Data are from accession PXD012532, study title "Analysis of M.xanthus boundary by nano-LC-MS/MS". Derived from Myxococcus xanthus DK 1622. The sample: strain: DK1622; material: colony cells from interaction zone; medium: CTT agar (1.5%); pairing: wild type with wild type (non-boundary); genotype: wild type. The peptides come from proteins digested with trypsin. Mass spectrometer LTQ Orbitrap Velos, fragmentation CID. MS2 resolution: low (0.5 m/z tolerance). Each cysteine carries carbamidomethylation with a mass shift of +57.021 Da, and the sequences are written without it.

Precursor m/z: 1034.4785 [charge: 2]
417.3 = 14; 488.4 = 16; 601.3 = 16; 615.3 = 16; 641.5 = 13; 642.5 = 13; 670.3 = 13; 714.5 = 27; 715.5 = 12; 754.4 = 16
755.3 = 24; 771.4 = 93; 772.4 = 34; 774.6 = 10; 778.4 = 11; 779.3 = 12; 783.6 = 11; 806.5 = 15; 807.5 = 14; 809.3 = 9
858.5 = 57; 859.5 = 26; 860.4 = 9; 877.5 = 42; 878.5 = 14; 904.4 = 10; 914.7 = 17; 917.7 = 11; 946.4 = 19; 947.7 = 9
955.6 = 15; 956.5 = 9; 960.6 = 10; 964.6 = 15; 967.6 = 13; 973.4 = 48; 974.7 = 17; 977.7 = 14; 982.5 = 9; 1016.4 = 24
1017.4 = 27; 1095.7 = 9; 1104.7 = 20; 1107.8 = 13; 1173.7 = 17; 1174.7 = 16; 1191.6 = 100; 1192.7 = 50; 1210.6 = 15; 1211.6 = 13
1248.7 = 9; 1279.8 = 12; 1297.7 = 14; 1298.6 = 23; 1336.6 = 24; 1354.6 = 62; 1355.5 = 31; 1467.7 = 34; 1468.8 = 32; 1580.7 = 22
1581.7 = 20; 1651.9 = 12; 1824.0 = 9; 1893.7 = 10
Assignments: 417.3 y4; 771.4 y7; 858.5 y8; 973.4 y9; 1191.6 y11; 1354.6 y12; 1467.7 y13; 601.3 b5; 714.5 b6; 877.5 b7; 964.6 b8; 1095.7 b9; 1210.6 b10; 1297.7 b11; 1651.9 b14; 1893.7 b17; 754.4 y7-NH3; 1336.6 y12-H2O; 946.4 b8-H2O; 488.4 y5 or b4; 1580.7 b13 or y14; 715.5 b6 13C; 772.4 y7 13C; 878.5 b7 13C; 1192.7 y11 13C; 1211.6 b10 13C; 1355.5 y12 13C; 1468.8 y13 13C
Plausible peptides:
* VSDWLLYSMDSPWAGNAR (confident, 99%)
Mods: none
Precursor error: -4.6 ppm
Explained intensity: 62%
Bonds covered: 9 of 17
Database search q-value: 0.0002
Precursor neutral mass: 2066.942 Da
Order not shown by the fragments: V1-L5, P12-A14, G15-A17